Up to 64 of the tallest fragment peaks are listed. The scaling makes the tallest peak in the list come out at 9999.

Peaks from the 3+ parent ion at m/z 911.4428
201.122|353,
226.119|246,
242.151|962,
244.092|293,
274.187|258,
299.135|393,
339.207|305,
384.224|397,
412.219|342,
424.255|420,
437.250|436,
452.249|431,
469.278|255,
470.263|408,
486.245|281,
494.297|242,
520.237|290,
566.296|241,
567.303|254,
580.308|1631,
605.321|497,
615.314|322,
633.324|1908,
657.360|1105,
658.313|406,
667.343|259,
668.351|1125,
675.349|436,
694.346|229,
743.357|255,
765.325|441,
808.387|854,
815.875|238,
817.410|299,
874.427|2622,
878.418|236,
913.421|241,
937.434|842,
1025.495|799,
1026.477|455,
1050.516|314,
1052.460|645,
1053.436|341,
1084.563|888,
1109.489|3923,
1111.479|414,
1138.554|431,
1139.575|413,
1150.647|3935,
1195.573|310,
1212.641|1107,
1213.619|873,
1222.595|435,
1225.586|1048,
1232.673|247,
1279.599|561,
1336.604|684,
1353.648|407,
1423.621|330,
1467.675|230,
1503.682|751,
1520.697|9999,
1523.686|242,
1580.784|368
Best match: YPSTALPSGPIQPSGGLGDENQEYVR (prob. 99%)
PTMs: none
Theoretical neutral mass: 2731.3089 Da
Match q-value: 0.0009
Protein: Crk-like protein (crkl, Q6PH06)
Taxon: Danio rerio
Observed mass: 2731.307 Da
Assignments: {"1520.697": "y14", "1109.489": "y9", "874.427": "b9", "633.324": "b6", "580.308": "int. PSGPIQ", "1212.641": "b12", "242.151": "int. IQ", "1084.563": "b11", "808.387": "y6", "937.434": "y7", "1503.682": "y14-NH3", "1336.604": "y12", "1052.460": "y8", "1279.599": "y11", "437.250": "y3", "452.249": "int. PSGPI", "470.263": "int. PSTAL", "299.135": "int. PSGG", "412.219": "int. PSGGL", "1423.621": "y13", "615.314": "b6-H2O", "1050.516": "y20^2", "817.410": "b8", "244.092": "int. EN", "520.237": "b5", "274.187": "y2", "226.119": "int. QP", "566.296": "y4", "815.875": "y15-H2O^2", "694.346": "y5"}

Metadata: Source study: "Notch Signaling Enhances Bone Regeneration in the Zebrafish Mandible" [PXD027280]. The sample was obtained from Danio rerio. The sample: material: regenerating mandible tissue. Proteins were subjected to digestion with trypsin. The spectra were recorded on Q Exactive HF. Fragments with a clear isotope pattern were recalculated as singly charged ions.